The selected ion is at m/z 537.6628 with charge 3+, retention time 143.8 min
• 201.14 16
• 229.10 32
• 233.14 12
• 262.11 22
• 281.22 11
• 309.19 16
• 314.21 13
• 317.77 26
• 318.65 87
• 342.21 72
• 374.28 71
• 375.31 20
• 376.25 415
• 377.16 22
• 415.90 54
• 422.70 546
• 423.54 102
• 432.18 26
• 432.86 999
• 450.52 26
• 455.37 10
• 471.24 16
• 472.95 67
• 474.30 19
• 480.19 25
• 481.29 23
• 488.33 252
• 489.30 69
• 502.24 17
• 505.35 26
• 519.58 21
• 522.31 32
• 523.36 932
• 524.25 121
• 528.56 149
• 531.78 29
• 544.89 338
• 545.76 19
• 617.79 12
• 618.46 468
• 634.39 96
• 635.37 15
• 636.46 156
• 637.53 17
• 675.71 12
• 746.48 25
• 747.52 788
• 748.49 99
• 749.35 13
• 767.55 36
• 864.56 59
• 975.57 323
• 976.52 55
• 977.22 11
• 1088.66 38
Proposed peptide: [+229.1629]-QLYLPMLFK[+229.1629], probability 0.99
Modified residues: a TMT 6/10/11-plex tag on the N-terminus and a TMT 6/10/11-plex tag on K9 | Monoisotopic mass: 1609.9672 Da | Precursor mass error: -0.4 ppm | Matched intensity: 86% | Bond coverage: 6 of 8 | Taxon: Homo sapiens | Observed mass: 1609.967 Da
Assigned peaks:
y2(2+): 262.11
y3(2+): 318.65
b4(2+): 374.28
y1: 376.25
y1 isotope: 377.16
b5(2+): 422.70
y5(2+): 432.86
b6(2+): 488.33
y2-18: 505.35
y2: 523.36
y2 isotope: 524.25
precursor-18(3+): 531.78
b7(2+): 544.89
b8(2+) or y3-18: 618.46
b3: 634.39
b3 isotope: 635.37
y3: 636.46
y3 isotope: 637.53
b4: 747.52
b4 isotope: 748.49
y4: 767.55
y5: 864.56
b6: 975.57
b6 isotope: 976.52
b7: 1088.66

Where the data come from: This sample is of Homo sapiens origin. Recorded for this sample: fraction: 17. Cleaved with trypsin. The spectra come from Orbitrap Fusion Lumos, and fragmentation was by CID. Fragment m/z values are accurate only to about 0.5.